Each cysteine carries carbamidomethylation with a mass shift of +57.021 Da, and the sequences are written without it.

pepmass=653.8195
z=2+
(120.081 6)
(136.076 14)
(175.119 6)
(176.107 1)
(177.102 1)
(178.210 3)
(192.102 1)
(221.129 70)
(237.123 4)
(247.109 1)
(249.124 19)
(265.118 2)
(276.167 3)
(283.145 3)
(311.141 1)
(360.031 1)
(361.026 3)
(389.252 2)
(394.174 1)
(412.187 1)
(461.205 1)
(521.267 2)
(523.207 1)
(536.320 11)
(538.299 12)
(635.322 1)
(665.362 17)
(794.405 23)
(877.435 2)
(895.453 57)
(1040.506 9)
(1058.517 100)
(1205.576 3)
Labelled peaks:
120.081: immonium F
136.076: immonium Y
175.119: y1
221.129: a2
237.123: internal YT-CO
247.109: internal YT-H2O
249.124: b2
265.118: internal YT
276.167: y2
283.145: internal FY-CO
311.141: internal FY
389.252: y3
394.174: b3-H2O
412.187: b3
523.207: internal YTEE
536.320: y4
665.362: y5
794.405: y6
877.435: y7-H2O
895.453: y7
1040.506: y8-H2O
1058.517: y8
1205.576: y9
Interpretation: TFYTEEFITR (99%)
PTMs: none; Theoretical neutral mass: 1305.6241 Da; Mass error: +0.3 ppm; Matched intensity: 93%; Cleavages seen: 9 of 9; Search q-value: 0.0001; Protein: E3 UFM1-protein ligase 1 homolog (LOC113497894, A0A7E5VYR9); Location: 178-187; Precursor neutral mass: 1305.624 Da; Residues the ladder does not order: none

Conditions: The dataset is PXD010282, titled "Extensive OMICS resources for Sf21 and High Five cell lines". Organisms in this study: Spodoptera frugiperda and Trichoplusia ni. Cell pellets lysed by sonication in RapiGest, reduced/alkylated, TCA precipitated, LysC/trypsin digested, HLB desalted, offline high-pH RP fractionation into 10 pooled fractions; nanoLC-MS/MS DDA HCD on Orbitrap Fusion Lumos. The digest was prepared with trypsin. Multiply charged fragments may be listed at their singly charged m/z, since the data were charge-deconvoluted.